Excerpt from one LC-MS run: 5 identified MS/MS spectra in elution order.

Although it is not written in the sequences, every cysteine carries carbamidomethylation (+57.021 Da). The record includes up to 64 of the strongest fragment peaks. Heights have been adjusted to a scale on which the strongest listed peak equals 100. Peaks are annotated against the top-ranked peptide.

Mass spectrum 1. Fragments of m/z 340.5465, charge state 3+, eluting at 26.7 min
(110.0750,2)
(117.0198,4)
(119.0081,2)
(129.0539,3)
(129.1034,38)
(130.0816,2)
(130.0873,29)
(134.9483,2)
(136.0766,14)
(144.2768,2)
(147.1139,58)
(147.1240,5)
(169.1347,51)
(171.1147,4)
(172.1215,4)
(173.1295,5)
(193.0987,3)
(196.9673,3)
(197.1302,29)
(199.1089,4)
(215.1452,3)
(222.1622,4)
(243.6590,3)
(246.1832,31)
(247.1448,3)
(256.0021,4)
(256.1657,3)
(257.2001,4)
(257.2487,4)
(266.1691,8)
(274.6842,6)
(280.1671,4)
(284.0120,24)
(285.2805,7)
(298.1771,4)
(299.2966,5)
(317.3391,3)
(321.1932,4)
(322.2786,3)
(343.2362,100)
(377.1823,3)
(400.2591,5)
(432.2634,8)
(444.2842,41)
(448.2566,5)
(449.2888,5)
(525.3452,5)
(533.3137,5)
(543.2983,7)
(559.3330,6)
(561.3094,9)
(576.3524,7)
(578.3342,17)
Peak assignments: 129.1034: b(2)(2+), 130.0873: y(1)-NH3, 136.0766: imm. Y, 147.1139: y(1), 169.1347: int(PV-CO), 171.1147: int(TP-CO), 172.1215: y(3)(2+), 197.1302: int(PV), 199.1089: int(TP), 246.1832: y(2), 257.2001: b(2), 280.1671: b(5)-NH3(2+), 298.1771: int(VTP), 343.2362: y(3), 444.2842: y(4), 448.2566: int(KGYV), 525.3452: y(5)-H2O, 559.3330: b(5)-NH3, 576.3524: b(5)
Suggested sequence: KKGYVTPVK - 95%
Modifications: none; Bond coverage: 5 of 8; Neutral mass: 1018.618 Da

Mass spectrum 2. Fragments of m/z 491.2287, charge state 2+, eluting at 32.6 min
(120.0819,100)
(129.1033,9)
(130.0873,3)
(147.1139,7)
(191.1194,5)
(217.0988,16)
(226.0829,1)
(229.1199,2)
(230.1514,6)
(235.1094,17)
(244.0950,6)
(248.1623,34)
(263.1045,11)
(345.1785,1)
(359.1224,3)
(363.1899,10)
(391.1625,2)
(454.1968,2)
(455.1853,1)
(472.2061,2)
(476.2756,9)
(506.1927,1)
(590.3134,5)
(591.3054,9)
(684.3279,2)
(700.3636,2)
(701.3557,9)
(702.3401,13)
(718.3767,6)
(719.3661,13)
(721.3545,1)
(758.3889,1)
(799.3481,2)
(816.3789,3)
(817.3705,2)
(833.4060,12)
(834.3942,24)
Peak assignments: 120.0819: imm. F, 129.1033: y(1)-H2O, 130.0873: y(1)-NH3, 147.1139: y(1), 229.1199: int(N[Deamidated]L), 230.1514: y(2)-H2O, 235.1094: a(2), 244.0950: int(DQ), 248.1623: y(2), 263.1045: b(2), 345.1785: y(3)-H2O, 359.1224: int(DQN[Deamidated]), 363.1899: y(3), 391.1625: b(3), 472.2061: int(DQN[Deamidated]L), 476.2756: y(4), 506.1927: b(4), 591.3054: y(5), 701.3557: y(6)-H2O, 702.3401: y(6)-NH3, 719.3661: y(6), 816.3789: y(7)-H2O, 817.3705: y(7)-NH3, 834.3942: y(7)
Suggested sequence: FDQN[Deamidated]LDTK - 98%
Modifications: deamidation on N4; Bond coverage: 7 of 7; Source protein: Cathepsin L2 (CTSV, O60911); Neutral mass: 980.443 Da

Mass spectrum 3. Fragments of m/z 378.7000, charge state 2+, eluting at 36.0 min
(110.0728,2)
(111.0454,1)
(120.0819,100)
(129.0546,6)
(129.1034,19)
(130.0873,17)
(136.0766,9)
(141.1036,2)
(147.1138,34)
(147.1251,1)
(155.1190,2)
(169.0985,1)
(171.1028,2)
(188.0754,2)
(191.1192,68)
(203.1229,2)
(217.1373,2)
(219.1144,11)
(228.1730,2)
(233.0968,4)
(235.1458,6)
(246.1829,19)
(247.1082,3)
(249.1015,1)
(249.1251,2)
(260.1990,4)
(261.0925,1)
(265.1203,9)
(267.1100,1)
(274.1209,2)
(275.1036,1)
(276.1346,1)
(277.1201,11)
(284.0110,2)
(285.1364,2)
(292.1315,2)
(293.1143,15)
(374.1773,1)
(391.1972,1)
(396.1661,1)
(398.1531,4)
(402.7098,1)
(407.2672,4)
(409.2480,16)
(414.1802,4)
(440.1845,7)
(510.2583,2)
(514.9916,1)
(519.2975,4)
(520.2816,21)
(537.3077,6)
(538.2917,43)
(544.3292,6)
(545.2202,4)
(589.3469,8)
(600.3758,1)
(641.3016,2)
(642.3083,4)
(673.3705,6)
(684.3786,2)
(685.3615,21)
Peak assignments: 120.0819: imm. F, 129.1034: y(1)-H2O, 130.0873: y(1)-NH3, 136.0766: imm. Y, 147.1138: y(1), 191.1192: a(2), 219.1144: b(2), 228.1730: y(2)-H2O, 246.1829: y(2), 249.1251: int(FQ[Deamidated]-CO), 265.1203: int(Q[Deamidated]Y-CO), 277.1201: int(FQ[Deamidated]), 293.1143: int(Q[Deamidated]Y), 409.2480: y(3), 440.1845: int(FQ[Deamidated]Y), 520.2816: y(4)-H2O, 538.2917: y(4), 685.3615: y(5)
Suggested sequence: AFQ[Deamidated]YVK - 99%
Modifications: deamidation on Q3; Bond coverage: 5 of 5; Source protein: Cathepsin L2 (CTSV, O60911); Neutral mass: 755.385 Da

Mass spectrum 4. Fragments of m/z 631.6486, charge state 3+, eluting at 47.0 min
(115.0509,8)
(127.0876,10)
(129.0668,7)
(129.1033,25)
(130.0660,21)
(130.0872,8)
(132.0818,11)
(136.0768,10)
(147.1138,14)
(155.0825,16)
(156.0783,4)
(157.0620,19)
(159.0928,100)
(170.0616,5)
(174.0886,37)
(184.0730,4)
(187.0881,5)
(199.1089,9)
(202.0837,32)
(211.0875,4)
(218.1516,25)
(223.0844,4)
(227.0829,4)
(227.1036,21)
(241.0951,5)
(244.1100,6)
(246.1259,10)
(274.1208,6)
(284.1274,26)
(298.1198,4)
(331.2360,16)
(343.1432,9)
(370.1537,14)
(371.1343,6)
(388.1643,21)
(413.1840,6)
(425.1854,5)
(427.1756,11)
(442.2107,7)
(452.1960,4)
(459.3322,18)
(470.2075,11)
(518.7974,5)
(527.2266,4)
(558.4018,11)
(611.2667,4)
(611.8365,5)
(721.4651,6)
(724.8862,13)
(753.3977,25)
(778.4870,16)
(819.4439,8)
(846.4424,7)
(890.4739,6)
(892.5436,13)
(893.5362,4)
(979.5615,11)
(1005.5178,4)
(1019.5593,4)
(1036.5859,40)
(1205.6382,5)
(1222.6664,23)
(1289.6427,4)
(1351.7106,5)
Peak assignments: 127.0876: int(GP-CO), 129.1033: y(1)-H2O, 130.0872: y(1)-NH3, 136.0768: imm. Y, 147.1138: y(1), 155.0825: int(GP), 159.0928: imm. W, 174.0886: a(2), 184.0730: b(2)-H2O, 199.1089: int(PE-CO), 202.0837: b(2), 218.1516: y(2), 227.1036: int(PE), 244.1100: int(WG), 246.1259: int(SW-CO), 274.1208: int(SW), 284.1274: int(GPE), 331.2360: y(3), 370.1537: b(3)-H2O, 371.1343: b(3)-NH3, 388.1643: b(3), 413.1840: int(PEW), 427.1756: b(4)-H2O, 459.3322: y(4), 470.2075: int(WGPE), 518.7974: y(10)(2+), 558.4018: y(5), 611.8365: y(11)(2+), 721.4651: y(6), 724.8862: y(13)(2+), 753.3977: y(14)(2+), 778.4870: y(7), 846.4424: y(15)(2+), 979.5615: y(9), 1019.5593: y(10)-NH3, 1036.5859: y(10), 1205.6382: y(11)-NH3, 1222.6664: y(11), 1351.7106: y(12)
Suggested sequence: NSWGPEWGSNGYVKIAK - 99%
Modifications: none; Bond coverage: 14 of 16; Source protein: Cathepsin L2 (CTSV, O60911); Neutral mass: 1891.924 Da

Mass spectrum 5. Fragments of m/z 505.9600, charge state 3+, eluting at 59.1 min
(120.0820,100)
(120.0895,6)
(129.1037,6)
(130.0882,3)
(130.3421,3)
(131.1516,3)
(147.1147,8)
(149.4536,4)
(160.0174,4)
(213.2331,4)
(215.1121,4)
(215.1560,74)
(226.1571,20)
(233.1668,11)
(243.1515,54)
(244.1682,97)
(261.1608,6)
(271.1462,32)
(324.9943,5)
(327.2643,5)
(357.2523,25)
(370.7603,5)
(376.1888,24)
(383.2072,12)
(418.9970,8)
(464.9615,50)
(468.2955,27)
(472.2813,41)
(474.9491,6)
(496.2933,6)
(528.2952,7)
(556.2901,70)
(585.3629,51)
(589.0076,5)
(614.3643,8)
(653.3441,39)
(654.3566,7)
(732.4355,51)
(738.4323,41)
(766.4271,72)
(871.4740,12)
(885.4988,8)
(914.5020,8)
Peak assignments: 120.0820: imm. F, 129.1037: y(1)-H2O, 130.0882: y(1)-NH3, 147.1147: y(1), 226.1571: y(2)-H2O, 244.1682: y(2), 261.1608: a(2), 271.1462: b(2)-H2O, 357.2523: y(3), 376.1888: int(FLD), 383.2072: int(REP), 472.2813: y(4), 496.2933: int(REPL), 556.2901: b(4)-H2O, 585.3629: y(5), 614.3643: y(10)(2+), 653.3441: b(5)-H2O, 732.4355: y(6), 766.4271: b(6)-H2O
Suggested sequence: [Acetyl]-VFREPLFLDLPK - 99%
Modifications: acetylation on the N-terminus; Bond coverage: 7 of 11; Source protein: Cathepsin L2 (CTSV, O60911); Neutral mass: 1514.858 Da

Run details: Sample: Homo sapiens. For digestion, trypsin was used. The fragments were produced by HCD.